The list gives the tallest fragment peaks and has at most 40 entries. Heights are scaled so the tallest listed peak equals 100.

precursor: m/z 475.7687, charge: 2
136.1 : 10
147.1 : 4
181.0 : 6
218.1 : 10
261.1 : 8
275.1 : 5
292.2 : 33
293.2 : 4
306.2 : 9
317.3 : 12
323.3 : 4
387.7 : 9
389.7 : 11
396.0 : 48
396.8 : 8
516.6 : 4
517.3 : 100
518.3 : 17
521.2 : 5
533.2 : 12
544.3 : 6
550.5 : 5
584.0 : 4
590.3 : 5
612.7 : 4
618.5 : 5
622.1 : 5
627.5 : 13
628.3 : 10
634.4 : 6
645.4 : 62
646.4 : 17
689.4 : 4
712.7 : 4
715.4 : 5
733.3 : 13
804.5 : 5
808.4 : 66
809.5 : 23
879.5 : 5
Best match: AAYQSLVAK (prob. 99%)
Modified residues: none | Intensity explained: 66% | Cleavages seen: 8 of 8 | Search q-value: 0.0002 | Protein match: FHA domain-containing protein (B9G79_15955, A0A1Z3NBW1) | Location: 502-510 | Protein's organism: Bdellovibrio bacteriovorus | Measured neutral mass: 949.523 Da | Residues whose order the peaks leave open: none
Peak annotations: 147.1 (y1), 218.1 (y2), 317.3 (y3), 517.3 (y5), 645.4 (y6), 323.3 (y6++), 808.4 (y7), 879.5 (y8), 306.2 (b3), 521.2 (b5), 634.4 (b6), 733.3 (b7), 804.5 (b8), 627.5 (y6-H2O), 715.4 (b7-H2O), 136.1 (immonium Y), 518.3 (y5 isotope), 646.4 (y6 isotope), 809.5 (y7 isotope)

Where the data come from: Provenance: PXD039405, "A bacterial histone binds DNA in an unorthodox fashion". Recorded for this sample: organism: Bdellovibrio bacteriovorus; material: cells; extract: sucrose gradient top fraction (soluble cytosolic proteins); method: LTQ Orbitrap Velos, CID, 120 min stepped gradient. The proteins were cleaved with trypsin. Ion dissociation was performed by CID. Fragments were measured at unit resolution, so match them within 0.5 m/z.